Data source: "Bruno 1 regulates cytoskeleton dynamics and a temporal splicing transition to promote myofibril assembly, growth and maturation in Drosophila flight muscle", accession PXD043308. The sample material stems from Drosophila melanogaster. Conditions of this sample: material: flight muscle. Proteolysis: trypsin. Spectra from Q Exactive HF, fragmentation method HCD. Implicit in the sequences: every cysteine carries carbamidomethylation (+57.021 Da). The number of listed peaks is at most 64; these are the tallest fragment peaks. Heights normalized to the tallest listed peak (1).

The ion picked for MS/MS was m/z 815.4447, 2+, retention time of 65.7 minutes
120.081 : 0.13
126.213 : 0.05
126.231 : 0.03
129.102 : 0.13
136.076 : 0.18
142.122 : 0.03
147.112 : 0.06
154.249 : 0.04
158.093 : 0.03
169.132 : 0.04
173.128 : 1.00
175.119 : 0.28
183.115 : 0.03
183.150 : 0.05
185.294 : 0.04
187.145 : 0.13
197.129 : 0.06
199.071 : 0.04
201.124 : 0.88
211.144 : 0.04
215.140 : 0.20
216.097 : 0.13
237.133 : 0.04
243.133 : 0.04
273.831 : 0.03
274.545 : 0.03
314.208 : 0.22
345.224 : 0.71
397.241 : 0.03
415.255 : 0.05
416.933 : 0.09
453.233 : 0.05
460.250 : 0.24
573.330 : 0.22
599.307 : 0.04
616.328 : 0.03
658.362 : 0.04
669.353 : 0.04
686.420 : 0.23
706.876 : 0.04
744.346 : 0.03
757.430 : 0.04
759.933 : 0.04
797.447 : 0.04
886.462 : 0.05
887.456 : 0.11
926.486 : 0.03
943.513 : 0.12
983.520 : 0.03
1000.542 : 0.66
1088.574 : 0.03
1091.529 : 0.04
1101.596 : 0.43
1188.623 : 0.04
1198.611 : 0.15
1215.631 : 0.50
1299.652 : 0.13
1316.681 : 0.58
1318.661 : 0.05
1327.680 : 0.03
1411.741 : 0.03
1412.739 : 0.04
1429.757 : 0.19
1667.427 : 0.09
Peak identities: a2 173.128, b2 201.124, y3 345.224, y9 1000.542, y12 1316.681, y11 1215.631, y10 1101.596, y1 175.119, y4 460.250, y6 686.420, y5 573.330, b3 314.208, internal LT 215.140, y13 1429.757, y11-NH3 1198.611, y12-NH3 1299.652, internal TN 216.097, internal LT-CO 187.145, y8 943.513, internal LT-H2O 197.129, b4 415.255, internal EL 243.133, y7-H2O 797.447, y13-NH3 2+ 706.876, y13-NH3 1412.739, b7-H2O 669.353, y9-NH3 983.520, b4-H2O 397.241, y13-H2O 1411.741, y8-NH3 926.486, y1-NH3 158.093, b2-H2O 183.115
Candidates:
1. TVLTNTGQELIDGLR (confidence 99%)
Molecular formula: C69H120N20O25; Calculated mass: 1628.8733 Da; Matched intensity: 81%; Source protein: COP9 signalosome complex subunit 4 (CSN4, Q9V345); Position in protein: 39-53; Protein's organism: Drosophila melanogaster